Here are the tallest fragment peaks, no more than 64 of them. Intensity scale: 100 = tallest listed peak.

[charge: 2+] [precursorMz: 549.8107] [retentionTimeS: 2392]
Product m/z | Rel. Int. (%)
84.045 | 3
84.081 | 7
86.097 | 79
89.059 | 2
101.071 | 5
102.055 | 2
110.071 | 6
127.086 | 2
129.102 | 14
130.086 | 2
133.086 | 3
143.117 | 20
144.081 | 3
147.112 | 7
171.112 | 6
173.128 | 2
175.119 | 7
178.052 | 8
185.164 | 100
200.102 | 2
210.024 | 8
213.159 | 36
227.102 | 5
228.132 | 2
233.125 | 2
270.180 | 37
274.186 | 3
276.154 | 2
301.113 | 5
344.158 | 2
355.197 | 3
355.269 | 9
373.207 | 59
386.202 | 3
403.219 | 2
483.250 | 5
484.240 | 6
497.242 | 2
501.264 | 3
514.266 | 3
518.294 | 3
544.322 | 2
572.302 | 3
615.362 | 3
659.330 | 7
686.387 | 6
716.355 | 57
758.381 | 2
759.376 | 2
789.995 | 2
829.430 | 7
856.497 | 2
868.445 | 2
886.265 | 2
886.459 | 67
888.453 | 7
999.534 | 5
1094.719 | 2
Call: VLGIGSAQPEK (confidence 99%)
PTMs: none; Calculated mass: 1097.6081 Da; Precursor error: -1.1 ppm; Backbone bonds with an ion: 9 of 10; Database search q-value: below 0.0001; Protein match: Beta-ketoacyl-[acyl-carrier-protein] synthase III (fabH, A0A9R0NU14); Position in protein: 18-28; Organism: Amycolatopsis mediterranei; Order taken from the database: V1-L2
Fragment ions: 84.045 is E-H2O immonium | 84.081 is K-NH3 immonium | 86.097 is L/I immonium | 101.071 is Q immonium | 102.055 is E immonium | 129.102 is y1-H2O | 130.086 is y1-NH3 | 143.117 is int. LG-CO | 147.112 is y1 | 171.112 is int. LG | 185.164 is a2 | 200.102 is int. AQ | 213.159 is b2 | 227.102 is int. PE | 228.132 is int. GIG | 270.180 is b3 | 276.154 is y2 | 344.158 is int. GSAQ | 355.197 is y3-H2O | 373.207 is y3 | 483.250 is y4-H2O | 484.240 is y4-NH3 | 501.264 is y4 | 572.302 is y5 | 659.330 is y6 | 716.355 is y7 | 829.430 is y8 | 868.445 is y9-H2O | 886.459 is y9

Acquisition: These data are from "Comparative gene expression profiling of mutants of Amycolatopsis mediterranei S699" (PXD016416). The analysed material came from Amycolatopsis mediterranei S699. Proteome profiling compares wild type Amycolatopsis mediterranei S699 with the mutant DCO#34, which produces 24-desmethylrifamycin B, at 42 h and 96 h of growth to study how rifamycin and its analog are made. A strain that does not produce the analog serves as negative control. Protein digestion was performed with trypsin. The instrument was Q Exactive.